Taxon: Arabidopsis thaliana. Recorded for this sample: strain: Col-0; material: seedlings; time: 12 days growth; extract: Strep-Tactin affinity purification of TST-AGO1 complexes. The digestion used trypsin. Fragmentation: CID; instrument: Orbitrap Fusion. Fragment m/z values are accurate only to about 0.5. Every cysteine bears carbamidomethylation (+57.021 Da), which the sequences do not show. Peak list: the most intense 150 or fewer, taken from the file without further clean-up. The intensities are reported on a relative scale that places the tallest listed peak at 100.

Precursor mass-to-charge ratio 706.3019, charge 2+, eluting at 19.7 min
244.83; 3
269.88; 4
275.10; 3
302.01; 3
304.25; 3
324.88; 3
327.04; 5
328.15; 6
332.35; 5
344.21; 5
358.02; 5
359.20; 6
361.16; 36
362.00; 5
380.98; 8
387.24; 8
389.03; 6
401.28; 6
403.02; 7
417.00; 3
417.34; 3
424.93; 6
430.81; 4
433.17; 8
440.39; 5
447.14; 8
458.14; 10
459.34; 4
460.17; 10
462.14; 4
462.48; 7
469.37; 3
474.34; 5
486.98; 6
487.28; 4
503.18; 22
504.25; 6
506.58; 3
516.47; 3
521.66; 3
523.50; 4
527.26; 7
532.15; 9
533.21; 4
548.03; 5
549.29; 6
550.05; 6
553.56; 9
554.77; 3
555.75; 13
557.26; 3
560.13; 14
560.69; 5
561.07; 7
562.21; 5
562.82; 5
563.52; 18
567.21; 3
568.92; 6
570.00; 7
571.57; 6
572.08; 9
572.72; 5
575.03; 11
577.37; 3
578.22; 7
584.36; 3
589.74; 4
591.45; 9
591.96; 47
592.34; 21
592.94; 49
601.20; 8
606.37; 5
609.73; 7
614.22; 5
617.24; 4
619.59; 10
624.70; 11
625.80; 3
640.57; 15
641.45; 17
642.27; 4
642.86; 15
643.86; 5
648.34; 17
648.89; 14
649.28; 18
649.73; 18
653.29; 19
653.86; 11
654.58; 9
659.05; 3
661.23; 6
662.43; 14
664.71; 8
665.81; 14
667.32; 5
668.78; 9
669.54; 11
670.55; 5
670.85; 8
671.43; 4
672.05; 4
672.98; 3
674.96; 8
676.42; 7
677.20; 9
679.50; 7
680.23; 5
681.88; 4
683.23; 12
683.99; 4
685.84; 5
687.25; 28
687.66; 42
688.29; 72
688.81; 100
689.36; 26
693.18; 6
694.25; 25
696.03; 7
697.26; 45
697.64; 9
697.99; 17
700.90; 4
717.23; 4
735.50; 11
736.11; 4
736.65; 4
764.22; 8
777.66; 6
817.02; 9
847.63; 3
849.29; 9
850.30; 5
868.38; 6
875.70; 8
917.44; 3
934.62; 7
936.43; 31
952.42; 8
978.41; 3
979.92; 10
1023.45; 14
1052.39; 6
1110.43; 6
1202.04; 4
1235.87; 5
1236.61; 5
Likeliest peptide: GDESSSNSSTVGER - very high, 99%
Elemental formula: C52H86N18O28 | Monoisotopic mass: 1410.5859 Da | Bond coverage: 9 of 13 | Measured neutral mass: 1410.589 Da | Residues whose order the peaks leave open: G1-E3, S9-T10, E13-R14
Ions assigned:
304.25	y2
361.16	y3
460.17	y4
648.34	y6
735.50	y7
849.29	y8
936.43	y9
1023.45	y10
1110.43	y11
555.75	y11++
302.01	b3
389.03	b4
677.20	b7
764.22	b8
952.42	b10
458.14	b5-H2O
649.28	a7
697.26	p-H2O++
362.00	y3 13C
459.34	b5-H2O 13C
850.30	y8 13C